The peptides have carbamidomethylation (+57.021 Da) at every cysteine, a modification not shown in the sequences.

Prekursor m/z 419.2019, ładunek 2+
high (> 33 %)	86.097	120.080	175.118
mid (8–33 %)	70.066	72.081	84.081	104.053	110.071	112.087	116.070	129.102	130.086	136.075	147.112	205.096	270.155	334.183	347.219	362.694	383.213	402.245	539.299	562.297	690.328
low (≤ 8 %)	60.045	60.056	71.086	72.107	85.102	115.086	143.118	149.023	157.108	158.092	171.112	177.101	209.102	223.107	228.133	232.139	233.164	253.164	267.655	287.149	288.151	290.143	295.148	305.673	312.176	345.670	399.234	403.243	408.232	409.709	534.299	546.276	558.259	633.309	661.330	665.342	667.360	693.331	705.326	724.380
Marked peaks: 175.118 y1; 312.176 y2; 383.213 y3; 546.276 y4; 633.309 y5; 690.328 y6; 345.670 y6 2+; 205.096 b2; 157.108 y1-H2O; 158.092 y1-NH3; 295.148 y2-NH3; 177.101 a2; 60.045 immonium S; 110.071 immonium H; 112.087 immonium R-NH3; 120.080 immonium F; 136.075 immonium Y
Call: FGSYAHR
Assignment confidence: 0.99
Formula: C38H52N12O10
Backbone bonds with an ion: 6 of 6
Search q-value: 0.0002
Organism: Nitrospira moscoviensis

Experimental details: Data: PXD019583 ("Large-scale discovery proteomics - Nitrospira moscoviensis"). Species of origin: Nitrospira moscoviensis. The enzyme used for digestion was trypsin. Which instrument? Q Exactive.